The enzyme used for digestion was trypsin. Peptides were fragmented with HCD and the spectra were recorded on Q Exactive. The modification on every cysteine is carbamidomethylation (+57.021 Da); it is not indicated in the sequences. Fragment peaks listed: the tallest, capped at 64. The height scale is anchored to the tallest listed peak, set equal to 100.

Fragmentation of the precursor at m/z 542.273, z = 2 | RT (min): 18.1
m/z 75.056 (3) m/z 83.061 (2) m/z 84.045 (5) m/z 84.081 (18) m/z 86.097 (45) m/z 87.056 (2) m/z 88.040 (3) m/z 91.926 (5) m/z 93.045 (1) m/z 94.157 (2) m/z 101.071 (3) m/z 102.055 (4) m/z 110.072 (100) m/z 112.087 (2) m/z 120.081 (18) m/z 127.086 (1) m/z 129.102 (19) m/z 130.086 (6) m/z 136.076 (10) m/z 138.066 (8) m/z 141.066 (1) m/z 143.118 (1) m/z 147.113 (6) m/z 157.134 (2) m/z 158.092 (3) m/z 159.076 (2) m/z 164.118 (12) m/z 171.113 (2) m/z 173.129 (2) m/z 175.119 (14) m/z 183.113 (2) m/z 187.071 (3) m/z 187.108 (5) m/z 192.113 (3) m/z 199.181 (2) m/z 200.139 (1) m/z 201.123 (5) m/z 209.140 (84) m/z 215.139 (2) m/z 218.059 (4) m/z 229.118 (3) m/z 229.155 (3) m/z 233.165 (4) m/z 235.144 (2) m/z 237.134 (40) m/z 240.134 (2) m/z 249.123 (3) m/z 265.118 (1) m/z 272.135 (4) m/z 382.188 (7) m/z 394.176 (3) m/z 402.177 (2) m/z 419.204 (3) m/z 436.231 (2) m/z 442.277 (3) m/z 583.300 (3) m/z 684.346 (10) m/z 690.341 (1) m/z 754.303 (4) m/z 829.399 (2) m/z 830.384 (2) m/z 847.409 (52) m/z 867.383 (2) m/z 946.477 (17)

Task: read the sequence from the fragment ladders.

Precursor (2+) at m/z 542.273: neutral mass 1082.531 Da.

y series read C-terminus first; origin at water plus a proton (19.018):
y1 175.119: +156.101 = R
y3 436.231: +261.112 = tentatively F + N, order unknown
y4 583.300: +147.069 = F
y5 684.346: +101.046 = T
y6 847.409: +163.063 = Y
y7 946.477: +99.068 = V
Intact peptide (MH+) less the final y ion: 137.06 = H

Together the steps give HVYTF[261.112 Da]R, with each open stretch written as its mass.

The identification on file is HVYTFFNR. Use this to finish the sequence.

261.112 Da is FN, whose residues add up to 261.111.
Calculated mass 1082.530 Da; observed 1082.531 Da.

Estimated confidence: high, 99%
Fragment ions: immonium H (110.072), a2 (209.140), y6 (847.409), b2 (237.134), immonium F (120.081), y7 (946.477), y1 (175.119), immonium Y (136.076), y5 (684.346), b3-18 (382.188), y2-17 (272.135), y4 (583.300), y3-17 (419.204), TF internal (249.123), y1-17 (158.092), immonium N (87.056), y6-18 (829.399), immonium R-17 (112.087), y3 (436.231), y6-17 (830.384), YT internal (265.118)